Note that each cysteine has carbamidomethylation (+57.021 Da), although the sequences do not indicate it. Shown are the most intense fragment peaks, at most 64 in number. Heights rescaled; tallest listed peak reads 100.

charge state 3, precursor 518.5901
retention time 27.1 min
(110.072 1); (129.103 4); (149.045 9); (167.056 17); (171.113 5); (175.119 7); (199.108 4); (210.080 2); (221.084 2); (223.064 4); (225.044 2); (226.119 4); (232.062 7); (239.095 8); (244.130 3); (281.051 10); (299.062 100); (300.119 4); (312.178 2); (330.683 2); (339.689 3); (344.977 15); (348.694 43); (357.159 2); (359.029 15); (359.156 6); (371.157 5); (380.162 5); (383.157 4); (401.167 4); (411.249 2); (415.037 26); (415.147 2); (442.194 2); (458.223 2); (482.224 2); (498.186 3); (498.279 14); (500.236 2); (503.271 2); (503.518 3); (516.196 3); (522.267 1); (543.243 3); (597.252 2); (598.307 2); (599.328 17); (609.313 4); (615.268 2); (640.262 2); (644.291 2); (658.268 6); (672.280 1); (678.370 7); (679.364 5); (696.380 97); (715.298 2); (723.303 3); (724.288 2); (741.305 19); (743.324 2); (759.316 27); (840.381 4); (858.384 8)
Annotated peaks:
175.119 → y1 +R
312.178 → y2 +H
411.249 → y3 +V
498.279 → y4 +S
599.328 → y5 +T
696.380 → y6 +P
348.694 → y6++
598.307 → y11++
244.130 → b2 +DK
359.156 → b3 +D
543.243 → b5 +PS
658.268 → b6 +D
759.316 → b7 +T
380.162 → b7++
858.384 → b8 +V
678.370 → y6-H2O
339.689 → y6-H2O++
226.119 → b2-H2O
640.262 → b6-H2O
741.305 → b7-H2O
371.157 → b7-H2O++
840.381 → b8-H2O
171.113 → int(PT-CO)
199.108 → int(PT)
300.119 → int(DPS)
401.167 → int(PSDT)
415.147 → int(DPSD)
500.236 → int(PSDTV)
522.267 → int(PTSVH)
110.072 → immonium H
Proposed peptide: DKDPSDTVPTSVHR - secure, 99%
Modified residues: none
Elemental formula: C64H104N20O25
Calculated monoisotopic mass: 1552.7481 Da
Bonds covered: 11 of 13
Protein: Phospholipase B1, membrane-associated (PLB1, Q6P1J6)
Taxon: Homo sapiens
Observed mass: 1552.748 Da

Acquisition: Sampled organism(s): Homo sapiens. Peptides were fragmented with HCD.